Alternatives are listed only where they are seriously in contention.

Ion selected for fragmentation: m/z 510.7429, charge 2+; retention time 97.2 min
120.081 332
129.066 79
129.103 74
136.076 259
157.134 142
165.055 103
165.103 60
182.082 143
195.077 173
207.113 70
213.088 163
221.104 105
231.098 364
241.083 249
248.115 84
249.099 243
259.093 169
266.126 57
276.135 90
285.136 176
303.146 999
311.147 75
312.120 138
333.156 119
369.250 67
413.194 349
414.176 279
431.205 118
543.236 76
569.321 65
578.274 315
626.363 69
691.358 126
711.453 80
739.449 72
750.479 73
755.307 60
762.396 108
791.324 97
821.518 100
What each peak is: 303.146 = y2, 431.205 = y3, 578.274 = y4, 691.358 = y5, 762.396 = y6, 259.093 = b2, 285.136 = y2-18, 413.194 = y3-18, 414.176 = y3-17, 241.083 = b2-18, 312.120 = b3-18, 231.098 = a2, 266.126 = int QH, 276.135 = int FQ, 120.081 = imm F
Proposed sequence: EEALFQHF (99%)
Monoisotopic mass: 1019.4712 Da
Matched intensity: 59%
Bonds covered: 5 of 7
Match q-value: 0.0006
From protein: Sp110 nuclear body protein (SP110, Q9HB58)
Neutral mass: 1019.471 Da
Residues the ladder does not order: H7-F8

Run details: The sample was taken from Homo sapiens. Conditions of this sample: material: lung tumor tissue; clinical group: non-small cell lung carcinoma; extract: MHC class I immunoprecipitation (W6/32), eluted peptides. Data were acquired on peptides that had not been treated with a protease. Instrument: orbitrap.